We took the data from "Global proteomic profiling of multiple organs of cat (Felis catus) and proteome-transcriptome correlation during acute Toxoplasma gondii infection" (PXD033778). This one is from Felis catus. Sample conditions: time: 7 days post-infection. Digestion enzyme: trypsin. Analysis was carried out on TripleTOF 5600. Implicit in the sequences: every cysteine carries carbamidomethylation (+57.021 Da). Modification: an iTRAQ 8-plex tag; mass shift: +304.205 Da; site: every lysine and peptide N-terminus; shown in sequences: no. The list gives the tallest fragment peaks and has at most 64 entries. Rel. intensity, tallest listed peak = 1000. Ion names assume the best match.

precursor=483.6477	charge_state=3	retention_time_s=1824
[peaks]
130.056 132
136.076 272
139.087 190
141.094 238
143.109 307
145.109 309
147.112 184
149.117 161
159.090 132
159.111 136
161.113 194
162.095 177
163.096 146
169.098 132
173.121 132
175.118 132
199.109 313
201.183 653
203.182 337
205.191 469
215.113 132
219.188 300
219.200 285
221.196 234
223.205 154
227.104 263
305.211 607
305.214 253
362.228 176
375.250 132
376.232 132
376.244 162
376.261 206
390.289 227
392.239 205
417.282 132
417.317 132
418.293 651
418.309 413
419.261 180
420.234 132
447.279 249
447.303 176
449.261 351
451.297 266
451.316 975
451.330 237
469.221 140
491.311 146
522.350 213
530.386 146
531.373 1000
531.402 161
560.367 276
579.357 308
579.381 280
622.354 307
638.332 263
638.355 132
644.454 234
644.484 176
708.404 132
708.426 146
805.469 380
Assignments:
451.316  y1
522.350  y2
579.381  y3
708.426  y4
805.469  y5
418.293  b1
531.373  b2
644.454  b3
305.211  tag ion
Top hit: IILPEGAK
Match probability: 0.99
PTMs: only the fixed ones | Formula: C53[13C]14H117N15[15N]2O17 | Calculated monoisotopic mass: 1447.9224 Da | Explained intensity: 27% | Cleavages seen: 7 of 7 | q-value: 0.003 | Taxon: Felis catus | Stretches of unproven order: none